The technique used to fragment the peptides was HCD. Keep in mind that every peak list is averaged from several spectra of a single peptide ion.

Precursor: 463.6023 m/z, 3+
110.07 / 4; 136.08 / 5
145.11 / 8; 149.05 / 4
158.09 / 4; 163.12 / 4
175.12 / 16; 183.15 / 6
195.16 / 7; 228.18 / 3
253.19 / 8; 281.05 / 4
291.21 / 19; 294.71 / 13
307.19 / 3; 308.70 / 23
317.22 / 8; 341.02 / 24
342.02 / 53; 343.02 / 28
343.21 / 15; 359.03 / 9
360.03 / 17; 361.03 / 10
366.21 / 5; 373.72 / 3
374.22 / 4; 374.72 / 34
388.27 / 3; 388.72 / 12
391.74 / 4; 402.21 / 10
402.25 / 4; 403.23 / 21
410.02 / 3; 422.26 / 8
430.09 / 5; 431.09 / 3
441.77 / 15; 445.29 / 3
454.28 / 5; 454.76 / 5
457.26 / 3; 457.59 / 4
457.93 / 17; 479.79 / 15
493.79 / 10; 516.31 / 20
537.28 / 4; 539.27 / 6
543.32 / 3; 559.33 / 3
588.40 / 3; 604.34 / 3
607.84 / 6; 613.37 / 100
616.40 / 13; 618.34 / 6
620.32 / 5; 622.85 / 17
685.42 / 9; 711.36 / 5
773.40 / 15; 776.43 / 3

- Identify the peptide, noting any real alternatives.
  (itraq4)-K(itraq4)AQC(cam)PIVER (high, 99%)

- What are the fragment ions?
  - y1, 175.12
- y3, 403.23
- y4, 516.31
- y5, 613.37
- y5^2+, 307.19
- y6, 773.40
- b3, 616.40
- b3^2+, 308.70
- b4, 776.43
- b4^2+, 388.72
- b6^2+, 493.79
- b7^2+, 543.32
- b8^2+, 607.84
- y1-NH3, 158.09
- a3, 588.40
- precursor-NH3^3+, 457.93
- whole tag, 145.11

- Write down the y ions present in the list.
  y1, y3, y4, y5 and y6.